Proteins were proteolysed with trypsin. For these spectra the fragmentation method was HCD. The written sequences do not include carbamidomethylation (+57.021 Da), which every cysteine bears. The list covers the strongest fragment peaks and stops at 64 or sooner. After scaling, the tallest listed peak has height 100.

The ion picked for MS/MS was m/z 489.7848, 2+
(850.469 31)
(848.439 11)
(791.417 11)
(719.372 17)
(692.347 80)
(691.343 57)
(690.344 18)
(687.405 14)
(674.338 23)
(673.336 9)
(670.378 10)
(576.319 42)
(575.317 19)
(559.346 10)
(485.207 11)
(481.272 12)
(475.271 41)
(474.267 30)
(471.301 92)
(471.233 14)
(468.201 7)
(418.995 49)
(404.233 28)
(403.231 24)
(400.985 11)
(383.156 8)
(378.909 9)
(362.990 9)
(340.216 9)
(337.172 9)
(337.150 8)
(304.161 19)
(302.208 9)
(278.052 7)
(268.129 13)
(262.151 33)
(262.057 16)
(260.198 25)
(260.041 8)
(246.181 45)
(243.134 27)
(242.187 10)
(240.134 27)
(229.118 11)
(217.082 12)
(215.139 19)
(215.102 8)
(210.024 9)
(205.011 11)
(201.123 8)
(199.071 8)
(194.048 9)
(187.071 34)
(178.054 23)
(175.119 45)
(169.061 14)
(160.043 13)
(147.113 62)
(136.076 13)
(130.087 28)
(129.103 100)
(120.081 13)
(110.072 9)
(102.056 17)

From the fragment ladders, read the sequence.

The 2+ precursor ion, m/z 489.7848, has neutral mass 977.555 Da.

y ions, from the C-terminus, starting at water plus a proton (19.018):
y1 147.113: +128.095 = K
y2 260.198: +113.085 = L/I
y ion 559.346: +299.148 = perhaps L/I + W (order unknown)
y ion 687.405: +128.059 = Q
y ion 850.469: +163.064 = Y
Subtract the last y ion from the whole peptide (MH+): 128.09 = K

These steps get as far as KYQ<299.148>LK, leaving the gaps open. L is written for L/I.

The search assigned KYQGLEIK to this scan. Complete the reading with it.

GLE weighs 299.148, for the gap of 299.148.
Total: 977.555 Da calculated, 977.555 Da from the precursor.

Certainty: 99%
Annotated peaks:
  147.11 y1
  260.20 y2
  559.35 y5
  687.41 y6
  850.47 y7
  719.37 b6
  129.10 y1-18
  130.09 y1-17
  242.19 y2-18
  670.38 y6-17
  481.27 p-17^2
  102.06 imm E
  136.08 imm Y